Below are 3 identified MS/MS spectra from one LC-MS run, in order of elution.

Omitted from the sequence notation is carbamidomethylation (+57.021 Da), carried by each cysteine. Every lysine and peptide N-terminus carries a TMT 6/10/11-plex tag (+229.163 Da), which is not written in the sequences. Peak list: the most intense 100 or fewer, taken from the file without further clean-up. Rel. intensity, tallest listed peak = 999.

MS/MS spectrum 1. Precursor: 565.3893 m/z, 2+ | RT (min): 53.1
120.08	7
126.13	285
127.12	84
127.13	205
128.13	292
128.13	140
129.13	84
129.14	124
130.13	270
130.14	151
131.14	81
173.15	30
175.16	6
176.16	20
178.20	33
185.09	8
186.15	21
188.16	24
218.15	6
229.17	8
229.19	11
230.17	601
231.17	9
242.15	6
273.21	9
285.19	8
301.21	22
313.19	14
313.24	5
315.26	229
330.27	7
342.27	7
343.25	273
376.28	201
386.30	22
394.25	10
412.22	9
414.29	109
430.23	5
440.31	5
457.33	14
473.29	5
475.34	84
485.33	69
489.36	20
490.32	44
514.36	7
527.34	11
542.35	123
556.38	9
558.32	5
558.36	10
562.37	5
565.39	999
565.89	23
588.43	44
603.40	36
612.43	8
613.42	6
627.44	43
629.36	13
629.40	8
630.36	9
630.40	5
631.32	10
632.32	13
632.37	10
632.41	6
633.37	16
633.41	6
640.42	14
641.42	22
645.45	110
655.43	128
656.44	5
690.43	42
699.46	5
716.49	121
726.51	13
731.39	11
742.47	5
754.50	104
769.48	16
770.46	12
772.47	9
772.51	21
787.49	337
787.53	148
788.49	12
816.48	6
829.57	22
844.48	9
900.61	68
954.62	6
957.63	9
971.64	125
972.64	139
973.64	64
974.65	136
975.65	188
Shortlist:
- IAAGLVK, confident
Calculated mass: 1128.7636 Da | Cleavages seen: 6 of 6 | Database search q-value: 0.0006 | Order taken from the database: none
Fragment annotation: 565.39: precursor++, 230.17: tag ion, 128.13: reporter ion, 126.13: reporter ion, 343.25: b1+, 130.13: reporter ion, 315.26: a1+, 127.13: reporter ion, 376.28: y1+, 130.14: reporter ion, 787.53: y6+, 128.13: reporter ion, 655.43: b5+, 129.14: reporter ion, 542.35: b4+, 716.49: y5+, 645.45: y4+, 414.29: b2+, 754.50: b6+, 127.12: reporter ion, 475.34: y2+, 129.13: reporter ion, 131.14: reporter ion, 485.33: b3+, 588.43: y3+, 627.44: y4-H2O+, 565.89: precursor++ isotope, 386.30: a2+, 313.19: int. AAGL, 457.33: a3+, 726.51: a6+, 556.38: precursor-H2O++, 231.17: tag ion isotope, 514.36: a4+, 242.15: int. AGL, 699.46: y5-NH3+, 656.44: b5+ isotope

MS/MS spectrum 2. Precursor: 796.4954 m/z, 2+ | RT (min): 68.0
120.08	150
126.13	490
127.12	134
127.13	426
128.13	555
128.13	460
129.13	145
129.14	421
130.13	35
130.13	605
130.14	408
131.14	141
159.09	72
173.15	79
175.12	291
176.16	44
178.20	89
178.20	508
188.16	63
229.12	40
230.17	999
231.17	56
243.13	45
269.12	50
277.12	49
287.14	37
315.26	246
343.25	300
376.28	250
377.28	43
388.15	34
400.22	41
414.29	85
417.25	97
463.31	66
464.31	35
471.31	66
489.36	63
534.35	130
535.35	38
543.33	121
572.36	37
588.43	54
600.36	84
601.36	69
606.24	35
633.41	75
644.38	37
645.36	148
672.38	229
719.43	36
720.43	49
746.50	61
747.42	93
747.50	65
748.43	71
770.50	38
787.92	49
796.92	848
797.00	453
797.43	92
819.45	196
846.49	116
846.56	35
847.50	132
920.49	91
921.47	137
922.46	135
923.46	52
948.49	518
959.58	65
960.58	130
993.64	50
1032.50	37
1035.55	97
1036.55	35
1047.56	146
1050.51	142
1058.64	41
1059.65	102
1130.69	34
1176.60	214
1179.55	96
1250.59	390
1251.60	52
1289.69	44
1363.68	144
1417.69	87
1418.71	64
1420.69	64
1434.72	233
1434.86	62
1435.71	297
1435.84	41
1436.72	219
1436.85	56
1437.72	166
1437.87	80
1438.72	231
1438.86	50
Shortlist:
- LQEFVLVASK, confident
Calculated mass: 1590.9751 Da | Cleavages seen: 9 of 9 | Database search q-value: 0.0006 | Order taken from the database: none
Fragment annotation: 230.17: tag ion, 130.13: reporter ion, 128.13: reporter ion, 126.13: reporter ion, 128.13: reporter ion, 127.13: reporter ion, 129.14: reporter ion, 130.14: reporter ion, 343.25: b1+, 376.28: y1+, 315.26: a1+, 120.08: Imm-F, 129.13: reporter ion, 131.14: reporter ion, 127.12: reporter ion, 534.35: y3+, 846.49: b5+, 747.42: b4+, 600.36: b3+, 633.41: y4+, 748.43: b4+ isotope, 471.31: b2+, 463.31: y2+, 959.58: b6+, 746.50: y5+, 231.17: tag ion isotope, 377.28: y1+ isotope, 1058.64: b7+, 535.35: y3+ isotope, 572.36: a3+, 719.43: a4+, 130.13: reporter ion, 464.31: y2+ isotope
Further peaks fit a co-eluting peptide: IAEEFEVELER (2+), giving 175.12: y1+, 414.29: b2+, 417.25: y3+, 543.33: b3+, 645.36: y5+, 672.38: b4+, 819.45: b5+, 921.47: y7+, 948.49: b6+, 1047.56: b7+, 1050.51: y8+, 1176.60: b8+, 1179.55: y9+, 1250.59: y10+, 1289.69: b9+

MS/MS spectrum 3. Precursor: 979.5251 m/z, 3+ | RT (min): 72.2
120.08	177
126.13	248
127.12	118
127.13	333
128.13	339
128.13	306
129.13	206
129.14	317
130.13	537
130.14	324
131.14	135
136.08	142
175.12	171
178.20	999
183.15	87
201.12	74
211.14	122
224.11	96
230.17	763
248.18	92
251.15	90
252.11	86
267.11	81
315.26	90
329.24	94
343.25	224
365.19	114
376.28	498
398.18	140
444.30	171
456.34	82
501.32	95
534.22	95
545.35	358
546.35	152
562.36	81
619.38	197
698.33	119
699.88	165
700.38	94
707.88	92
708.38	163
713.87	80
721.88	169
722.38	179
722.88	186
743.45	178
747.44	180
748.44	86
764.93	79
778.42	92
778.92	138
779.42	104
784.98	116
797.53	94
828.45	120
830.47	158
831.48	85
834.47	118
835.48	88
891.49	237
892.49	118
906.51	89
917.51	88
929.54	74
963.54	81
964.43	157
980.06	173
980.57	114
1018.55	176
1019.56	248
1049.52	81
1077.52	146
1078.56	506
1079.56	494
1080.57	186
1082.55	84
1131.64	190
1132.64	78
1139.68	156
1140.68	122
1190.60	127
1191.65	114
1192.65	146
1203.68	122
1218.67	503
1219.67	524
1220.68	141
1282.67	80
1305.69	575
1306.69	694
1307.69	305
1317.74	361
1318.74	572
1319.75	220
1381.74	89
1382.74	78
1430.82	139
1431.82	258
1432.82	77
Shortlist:
- LTTPTYGDLNHLVSLTM[Oxidation]SGITTSLR, confident
Calculated mass: 2935.5528 Da | Cleavages seen: 16 of 24 | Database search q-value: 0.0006 | Order taken from the database: P4-T5, S14-L15, T16-M17, G19-L24
Fragment annotation: 230.17: tag ion, 1306.69: b10+ isotope, 1305.69: b10+, 1318.74: y13-CH4SO+ isotope, 130.13: reporter ion, 1219.67: y12-CH4SO+ isotope, 1078.56: b8+, 1218.67: y12-CH4SO+, 1079.56: b8+ isotope, 1317.74: y13-CH4SO+, 545.35: b3+, 128.13: reporter ion, 127.13: reporter ion, 130.14: reporter ion, 129.14: reporter ion, 128.13: reporter ion, 1307.69: b10+ 2nd isotope, 126.13: reporter ion, 343.25: b1+, 1319.75: y13-CH4SO+ 2nd isotope, 129.13: reporter ion, 1131.64: y11-CH4SO+, 722.88: b11++ 2nd isotope, 1080.57: b8+ 2nd isotope, 747.44: y7+, 722.38: b11++ isotope, 743.45: b5+, 1018.55: y10-CH4SO+, 444.30: b2+, 175.12: y1+, 721.88: b11++, 546.35: b3+ isotope, 1192.65: b9+ isotope, 136.08: Imm-Y, 1220.68: y12-CH4SO+ 2nd isotope, 1430.82: y14-CH4SO+, 778.92: b12++ isotope, 131.14: reporter ion, 127.12: reporter ion, 834.47: y8+, 365.19: int. LNH, 1191.65: b9+, 779.42: b12++ 2nd isotope, 534.22: int. PTYGD, 778.42: b12++, 315.26: a1+, 906.51: b6+, 1381.74: y13+, 917.51: y9-CH4SO+, 835.48: y8+ isotope, 748.44: y7+ isotope, 1082.55: y10+, 963.54: b7+, 1282.67: y12+, 1132.64: y11-CH4SO+ isotope, 1382.74: y13+ isotope

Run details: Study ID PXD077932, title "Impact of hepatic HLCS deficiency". The material is from Mus musculus. The peptides result from digestion with trypsin. Instrument: Orbitrap Fusion Lumos, HCD.